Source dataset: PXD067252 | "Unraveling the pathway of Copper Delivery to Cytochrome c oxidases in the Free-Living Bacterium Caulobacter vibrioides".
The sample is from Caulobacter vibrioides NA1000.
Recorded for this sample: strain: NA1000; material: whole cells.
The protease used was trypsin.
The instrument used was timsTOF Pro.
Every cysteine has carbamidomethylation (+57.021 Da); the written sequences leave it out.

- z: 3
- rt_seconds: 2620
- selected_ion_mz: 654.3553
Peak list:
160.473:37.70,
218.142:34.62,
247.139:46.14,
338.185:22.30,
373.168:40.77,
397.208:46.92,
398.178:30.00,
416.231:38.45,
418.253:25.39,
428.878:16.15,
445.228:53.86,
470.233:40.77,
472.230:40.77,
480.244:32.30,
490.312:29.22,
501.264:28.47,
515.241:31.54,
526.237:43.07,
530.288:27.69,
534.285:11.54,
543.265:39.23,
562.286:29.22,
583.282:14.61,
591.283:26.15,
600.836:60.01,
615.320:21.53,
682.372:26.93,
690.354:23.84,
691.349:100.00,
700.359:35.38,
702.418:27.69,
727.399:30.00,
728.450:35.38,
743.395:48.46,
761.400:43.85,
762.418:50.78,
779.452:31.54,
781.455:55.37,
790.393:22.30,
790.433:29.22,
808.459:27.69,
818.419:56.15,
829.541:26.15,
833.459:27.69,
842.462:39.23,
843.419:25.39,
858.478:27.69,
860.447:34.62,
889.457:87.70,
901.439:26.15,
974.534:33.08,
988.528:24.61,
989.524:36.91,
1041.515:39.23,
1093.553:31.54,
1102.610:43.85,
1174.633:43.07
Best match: VFVTDQVAIVAGATWGQAK
Chance of being right: 90%
Mods: none
Formula: C90H141N23O26
Explained intensity: 21%
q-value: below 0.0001
Protein match: TonB dependent receptor (CCNA_03615, A0A0H3CDK2)
Position in protein: 398-416
Observed mass: 1960.044 Da
Marked peaks: y7 at 761.400; y8 +G at 818.419; y9 +A at 889.457; y9²⁺ at 445.228; y10 +V at 988.528; b5 at 562.286; b6 +Q at 690.354; b8 +VA at 860.447; y7-H2O at 743.395; b8-NH3 at 843.419